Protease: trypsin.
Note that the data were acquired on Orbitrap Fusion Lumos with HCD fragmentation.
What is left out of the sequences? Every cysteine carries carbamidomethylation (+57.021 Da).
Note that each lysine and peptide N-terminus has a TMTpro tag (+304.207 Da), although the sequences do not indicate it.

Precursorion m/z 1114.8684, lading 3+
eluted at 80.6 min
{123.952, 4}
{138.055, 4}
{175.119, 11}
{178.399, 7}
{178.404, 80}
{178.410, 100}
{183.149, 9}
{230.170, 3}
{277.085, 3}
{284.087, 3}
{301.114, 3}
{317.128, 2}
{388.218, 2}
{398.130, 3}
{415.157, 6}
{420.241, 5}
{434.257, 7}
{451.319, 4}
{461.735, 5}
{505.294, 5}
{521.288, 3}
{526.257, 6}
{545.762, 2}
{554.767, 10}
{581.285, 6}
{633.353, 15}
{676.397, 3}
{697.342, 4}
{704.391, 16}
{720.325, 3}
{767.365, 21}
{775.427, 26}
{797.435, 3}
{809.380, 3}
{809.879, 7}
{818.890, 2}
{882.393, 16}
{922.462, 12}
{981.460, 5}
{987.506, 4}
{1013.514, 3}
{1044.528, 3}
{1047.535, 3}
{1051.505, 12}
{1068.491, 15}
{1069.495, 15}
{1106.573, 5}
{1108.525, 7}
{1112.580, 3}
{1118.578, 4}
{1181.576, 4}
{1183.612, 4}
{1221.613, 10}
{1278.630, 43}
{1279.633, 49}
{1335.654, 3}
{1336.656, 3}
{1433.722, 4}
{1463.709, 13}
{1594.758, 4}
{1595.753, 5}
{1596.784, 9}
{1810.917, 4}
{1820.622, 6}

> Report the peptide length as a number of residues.
27 residues long.

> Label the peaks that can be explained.
m/z 1279.633: y10 M+1
m/z 1278.630: y10
m/z 775.427: b5
m/z 767.365: y5
m/z 704.391: b4
m/z 882.393: y6
m/z 1069.495: y8 M+1
m/z 633.353: b3
m/z 1068.491: y8
m/z 1463.709: y12
m/z 922.462: b6
m/z 1051.505: b7
m/z 175.119: y1
m/z 1221.613: b9
m/z 434.257: b1
m/z 1108.525: b8
m/z 415.157: int(NGQD)
m/z 581.285: y4
m/z 981.460: y7
m/z 1595.753: y13 M+1
m/z 505.294: b2
m/z 1181.576: y9
m/z 1594.758: y13
m/z 987.506: b7-CH4SO
m/z 1336.656: b10 M+1
m/z 301.114: int(GQD)
m/z 1335.654: b10
m/z 1044.528: b8-CH4SO
m/z 676.397: a4
m/z 317.128: int(MGQ)

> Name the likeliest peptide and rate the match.
#1 EAQAAM[Oxidation]EGLNGQDLMGQPISVDWCFVR (confidence 0.99)

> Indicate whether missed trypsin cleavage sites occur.
There are none.

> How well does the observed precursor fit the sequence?
The theoretical value, m/z 1114.8674, yields a relative error of +0.9 ppm.

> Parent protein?
RNA-binding protein 8A (RBM8A, Q9Y5S9), residues 126 to 152.